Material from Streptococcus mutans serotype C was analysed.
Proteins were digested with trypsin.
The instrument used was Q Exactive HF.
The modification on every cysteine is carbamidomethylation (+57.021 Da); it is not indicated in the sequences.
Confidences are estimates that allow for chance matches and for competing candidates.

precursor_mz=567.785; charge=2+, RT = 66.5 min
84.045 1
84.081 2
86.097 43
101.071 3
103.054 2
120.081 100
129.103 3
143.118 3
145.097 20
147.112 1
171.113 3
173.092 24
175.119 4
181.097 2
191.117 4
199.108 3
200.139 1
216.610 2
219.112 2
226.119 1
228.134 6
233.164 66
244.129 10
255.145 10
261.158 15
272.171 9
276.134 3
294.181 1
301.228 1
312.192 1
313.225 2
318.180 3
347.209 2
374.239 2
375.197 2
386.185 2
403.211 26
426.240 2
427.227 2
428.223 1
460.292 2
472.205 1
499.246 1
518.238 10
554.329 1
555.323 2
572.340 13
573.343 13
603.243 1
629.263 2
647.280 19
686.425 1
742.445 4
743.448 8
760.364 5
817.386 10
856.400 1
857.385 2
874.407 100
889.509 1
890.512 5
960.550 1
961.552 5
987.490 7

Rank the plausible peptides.
FLGGIEDMPR
Confidence: firm, 99%

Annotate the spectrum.
84.05	imm. E-H2O
86.10	imm. L/I
120.08	imm. F
143.12	int LG-CO
171.11	int LG
175.12	y1
228.13	int LGG
233.16	a2
255.15	y2-NH3
261.16	b2
272.17	y2
318.18	b3
347.21	a4
375.20	b4
386.19	y3-NH3
403.21	y3
518.24	y4
647.28	y5
760.36	y6
817.39	y7
856.40	y8-H2O
857.39	y8-NH3
874.41	y8
987.49	y9
Probably mixed in: TAAFGLPTLNK (2+, m/z 566.82): y1 147.11, b2 173.09, b3 244.13, y3 374.24, y5 572.34, y7 742.45, y8 889.51, y9 960.55